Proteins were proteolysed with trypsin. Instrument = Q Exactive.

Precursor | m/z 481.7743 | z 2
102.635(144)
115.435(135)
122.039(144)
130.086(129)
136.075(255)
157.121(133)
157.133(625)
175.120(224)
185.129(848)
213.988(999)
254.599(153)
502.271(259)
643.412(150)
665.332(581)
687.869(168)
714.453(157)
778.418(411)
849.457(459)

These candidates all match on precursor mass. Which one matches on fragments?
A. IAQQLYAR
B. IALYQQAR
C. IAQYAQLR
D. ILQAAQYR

It's B: IALYQQAR. b and y ions with a match: 4 for A, 6 for B, 4 for C and 2 for D.

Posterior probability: 99%
Peaks accounted for: [(136.075, "immonium Y"), (157.133, "a(2)"), (175.120, "y(1)"), (185.129, "b(2)"), (502.271, "y(4)"), (665.332, "y(5)"), (778.418, "y(6)"), (849.457, "y(7)")]